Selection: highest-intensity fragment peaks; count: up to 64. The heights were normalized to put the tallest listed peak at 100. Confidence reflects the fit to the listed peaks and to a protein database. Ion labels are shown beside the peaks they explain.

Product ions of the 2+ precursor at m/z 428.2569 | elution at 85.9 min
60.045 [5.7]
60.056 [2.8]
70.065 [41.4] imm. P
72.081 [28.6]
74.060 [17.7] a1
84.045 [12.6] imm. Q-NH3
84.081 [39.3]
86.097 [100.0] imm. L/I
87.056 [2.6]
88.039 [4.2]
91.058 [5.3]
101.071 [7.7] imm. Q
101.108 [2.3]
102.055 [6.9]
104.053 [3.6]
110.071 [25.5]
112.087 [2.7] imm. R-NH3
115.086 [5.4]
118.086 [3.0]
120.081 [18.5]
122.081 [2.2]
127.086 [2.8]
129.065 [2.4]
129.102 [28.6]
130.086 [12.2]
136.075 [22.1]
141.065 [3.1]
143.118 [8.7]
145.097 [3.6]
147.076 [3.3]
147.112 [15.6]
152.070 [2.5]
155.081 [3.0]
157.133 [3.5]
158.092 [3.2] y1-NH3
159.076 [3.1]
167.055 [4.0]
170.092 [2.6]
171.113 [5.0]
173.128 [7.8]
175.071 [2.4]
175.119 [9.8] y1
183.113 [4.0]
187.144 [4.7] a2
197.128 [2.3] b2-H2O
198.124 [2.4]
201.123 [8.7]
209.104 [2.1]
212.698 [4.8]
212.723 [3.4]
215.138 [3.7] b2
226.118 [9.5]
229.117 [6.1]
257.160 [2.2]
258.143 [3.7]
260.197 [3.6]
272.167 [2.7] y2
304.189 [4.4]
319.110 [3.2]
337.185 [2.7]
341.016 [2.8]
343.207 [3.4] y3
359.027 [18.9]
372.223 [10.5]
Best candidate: TILGQAPR [tentative, 50%]

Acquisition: Organisms in this study: Callithrix jacchus and Mus musculus. Recorded for this sample: health: normal; time: adult; extract: postsynaptic density fraction. The proteins were cleaved with trypsin. Data were collected with HCD fragmentation on Q Exactive HF-X.